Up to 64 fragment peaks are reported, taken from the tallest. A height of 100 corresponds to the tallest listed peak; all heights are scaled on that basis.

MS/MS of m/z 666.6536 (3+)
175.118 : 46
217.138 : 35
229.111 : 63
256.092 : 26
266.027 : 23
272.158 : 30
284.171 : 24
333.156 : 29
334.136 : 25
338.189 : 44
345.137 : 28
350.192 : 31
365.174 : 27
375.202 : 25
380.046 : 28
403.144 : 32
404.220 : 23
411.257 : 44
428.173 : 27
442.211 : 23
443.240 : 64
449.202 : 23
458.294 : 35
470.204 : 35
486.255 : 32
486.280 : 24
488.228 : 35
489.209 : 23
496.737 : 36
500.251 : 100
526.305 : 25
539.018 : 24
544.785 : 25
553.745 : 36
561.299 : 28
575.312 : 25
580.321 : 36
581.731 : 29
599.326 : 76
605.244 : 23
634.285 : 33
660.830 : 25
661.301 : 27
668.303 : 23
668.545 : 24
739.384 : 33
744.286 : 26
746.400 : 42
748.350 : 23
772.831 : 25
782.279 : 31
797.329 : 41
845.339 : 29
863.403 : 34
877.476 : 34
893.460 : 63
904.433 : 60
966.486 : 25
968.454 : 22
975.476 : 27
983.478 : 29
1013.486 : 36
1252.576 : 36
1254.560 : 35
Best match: RLDM[+15.9949]ELEMAFFVGPGNR
Probability correct: 85%
Elemental formula: C87H136N24O26S2
Calculated mass: 1996.9499 Da
Precursor mass error: -5.5 ppm
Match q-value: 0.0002
Taxon: Rattus norvegicus
Observed mass: 1996.939 Da
Residues the ladder does not order: R1-E5, L6-A9, P14-N16
Annotation: {"175.118": "y1", "443.240": "y4", "500.251": "y5", "599.326": "y6", "660.830": "y12-NH3^2", "661.301": "b5", "746.400": "y7", "893.460": "y8", "1252.576": "b10"}

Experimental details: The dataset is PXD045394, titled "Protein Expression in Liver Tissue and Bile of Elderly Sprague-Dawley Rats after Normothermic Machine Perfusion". The sample originates from Rattus norvegicus. Sample conditions: strain: Sprague-Dawley; material: liver tissue. Digestion enzyme: trypsin. Instrument for these spectra: impact II.